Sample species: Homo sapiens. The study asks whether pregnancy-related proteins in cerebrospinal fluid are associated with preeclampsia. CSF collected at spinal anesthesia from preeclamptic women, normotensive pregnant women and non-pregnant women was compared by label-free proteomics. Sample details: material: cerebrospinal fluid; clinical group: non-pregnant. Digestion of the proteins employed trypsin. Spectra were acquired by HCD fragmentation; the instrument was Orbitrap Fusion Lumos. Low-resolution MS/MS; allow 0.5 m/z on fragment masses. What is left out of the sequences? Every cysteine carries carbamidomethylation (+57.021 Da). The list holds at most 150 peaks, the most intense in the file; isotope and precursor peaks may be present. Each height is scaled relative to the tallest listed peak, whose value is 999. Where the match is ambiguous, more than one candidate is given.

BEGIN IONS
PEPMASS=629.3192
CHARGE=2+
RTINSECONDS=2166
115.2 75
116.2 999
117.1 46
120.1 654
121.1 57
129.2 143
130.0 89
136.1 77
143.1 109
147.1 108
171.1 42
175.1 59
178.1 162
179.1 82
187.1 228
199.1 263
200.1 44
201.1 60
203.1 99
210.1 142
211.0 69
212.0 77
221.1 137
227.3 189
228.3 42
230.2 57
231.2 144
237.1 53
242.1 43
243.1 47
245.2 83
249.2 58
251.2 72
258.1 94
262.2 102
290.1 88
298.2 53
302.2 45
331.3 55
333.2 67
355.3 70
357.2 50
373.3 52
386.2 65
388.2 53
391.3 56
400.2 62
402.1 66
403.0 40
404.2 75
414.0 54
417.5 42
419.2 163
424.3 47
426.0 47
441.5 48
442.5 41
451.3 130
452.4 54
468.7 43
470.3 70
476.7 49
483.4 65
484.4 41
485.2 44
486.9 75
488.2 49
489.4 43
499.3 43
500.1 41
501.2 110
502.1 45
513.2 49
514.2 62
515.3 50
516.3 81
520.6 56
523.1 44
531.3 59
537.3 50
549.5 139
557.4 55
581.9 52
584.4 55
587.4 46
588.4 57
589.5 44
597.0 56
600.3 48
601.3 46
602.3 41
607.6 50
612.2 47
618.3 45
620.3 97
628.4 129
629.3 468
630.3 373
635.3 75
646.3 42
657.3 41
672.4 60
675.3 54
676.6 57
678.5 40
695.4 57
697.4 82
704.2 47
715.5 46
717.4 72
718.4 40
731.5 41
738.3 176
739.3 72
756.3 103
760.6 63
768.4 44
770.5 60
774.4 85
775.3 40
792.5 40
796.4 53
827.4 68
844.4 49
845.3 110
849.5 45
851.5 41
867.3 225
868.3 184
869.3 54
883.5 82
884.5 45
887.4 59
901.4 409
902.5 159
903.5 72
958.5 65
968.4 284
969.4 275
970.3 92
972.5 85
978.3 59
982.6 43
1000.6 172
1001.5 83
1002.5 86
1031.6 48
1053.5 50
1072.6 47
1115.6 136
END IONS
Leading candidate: ILAGSADSEGVAAP
Match confidence: 99%
Modified residues: none | Molecular formula: C53H88N14O21 | Theoretical neutral mass: 1256.6248 Da | Precursor error: -0.8 ppm | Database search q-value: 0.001 | Measured neutral mass: 1256.624 Da | Cleavage: one end was not made by the enzyme
Peak labels: y1 at 116.2; y2 at 187.1; a2 at 199.1; b2 at 227.3; y3 at 258.1; b3 at 298.2; b4 at 355.3; y4 at 357.2; b5-H2O at 424.3; precursor-H2O^2+ at 620.3; b8-H2O at 697.4; b8 at 715.5; b9 at 844.4; b10-H2O at 883.5; b10-H2O 13C at 884.5; b10 at 901.4; b10 13C at 902.5; a11 at 972.5; b11-H2O at 982.6; b11 at 1000.6; b11 13C at 1001.5